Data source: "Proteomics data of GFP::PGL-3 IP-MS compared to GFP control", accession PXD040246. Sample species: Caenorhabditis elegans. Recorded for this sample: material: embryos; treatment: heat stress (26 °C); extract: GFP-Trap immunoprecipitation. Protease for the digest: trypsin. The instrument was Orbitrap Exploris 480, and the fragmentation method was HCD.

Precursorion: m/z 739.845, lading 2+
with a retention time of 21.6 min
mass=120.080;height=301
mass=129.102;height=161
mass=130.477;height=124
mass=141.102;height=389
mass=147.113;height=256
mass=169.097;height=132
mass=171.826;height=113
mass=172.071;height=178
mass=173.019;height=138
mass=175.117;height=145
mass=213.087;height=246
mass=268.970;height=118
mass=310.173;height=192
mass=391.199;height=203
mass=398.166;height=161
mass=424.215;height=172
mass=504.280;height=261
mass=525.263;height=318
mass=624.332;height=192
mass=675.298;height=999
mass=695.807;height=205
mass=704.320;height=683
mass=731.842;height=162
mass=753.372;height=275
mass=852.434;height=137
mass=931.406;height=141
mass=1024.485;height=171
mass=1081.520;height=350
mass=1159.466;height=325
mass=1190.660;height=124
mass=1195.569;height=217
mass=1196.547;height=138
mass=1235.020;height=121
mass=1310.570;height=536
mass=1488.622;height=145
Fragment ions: 147.113 [y1 +K]; 310.173 [y2 +Y]; 424.215 [y3 +N]; 525.263 [y4 +T]; 624.332 [y5 +V]; 753.372 [y6 +E]; 852.434 [y7 +V]; 1024.485 [y9 +GD]; 1081.520 [y10 +G]; 1195.569 [y11 +N]; 1310.570 [y12 +D]; 704.320 [y13++ +P]; 169.097 [b2 +AP]; 398.166 [b4 +DN]; 129.102 [y1-H2O]; 695.807 [y13-NH3++]; 141.102 [a2]; 172.071 [int NG]; 213.087 [int PD]
Rank 1: APDNGGDVEVTNYK
Probability: 99%
PTMs: none; Matched intensity: 58%; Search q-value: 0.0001; Source protein: Tyrosine--tRNA ligase (yars-1, G5ED95); Location: 646-659; Species: Caenorhabditis elegans; Residues whose order the peaks leave open: G6-D7